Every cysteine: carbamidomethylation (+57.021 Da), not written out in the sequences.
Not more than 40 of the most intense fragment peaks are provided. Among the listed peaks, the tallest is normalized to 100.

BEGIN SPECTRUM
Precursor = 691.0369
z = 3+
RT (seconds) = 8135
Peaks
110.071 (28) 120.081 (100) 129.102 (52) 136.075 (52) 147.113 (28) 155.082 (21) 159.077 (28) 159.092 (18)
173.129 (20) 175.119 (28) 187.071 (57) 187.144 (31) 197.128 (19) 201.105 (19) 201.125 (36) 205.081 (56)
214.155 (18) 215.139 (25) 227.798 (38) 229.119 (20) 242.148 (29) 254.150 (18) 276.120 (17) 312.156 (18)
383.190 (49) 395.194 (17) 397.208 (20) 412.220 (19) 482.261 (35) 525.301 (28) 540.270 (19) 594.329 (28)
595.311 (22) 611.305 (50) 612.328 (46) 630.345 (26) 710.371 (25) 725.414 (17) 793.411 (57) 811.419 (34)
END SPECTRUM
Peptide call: QITSISIEPGVEVEVTIADA
Assignment confidence: low, 60%
Neutral mass: 2070.089 Da
Annotation: 187.071 = y2-H2O+, 205.081 = y2+, 214.155 = a2+, 242.148 = b2+, 254.150 = PGV internal, 276.120 = y3+, 383.190 = EPGV internal, 397.208 = IEPG internal, 412.220 = b4-H2O+, 482.261 = PGVEV internal, 525.301 = b5-H2O+, 611.305 = PGVEVE internal, 612.328 = b6-H2O+, 630.345 = b6+, 725.414 = b7-H2O+

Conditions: Species of origin: Mus musculus. Proteins were digested with trypsin. Precursors were fragmented using HCD; instrument: Orbitrap Exploris 480.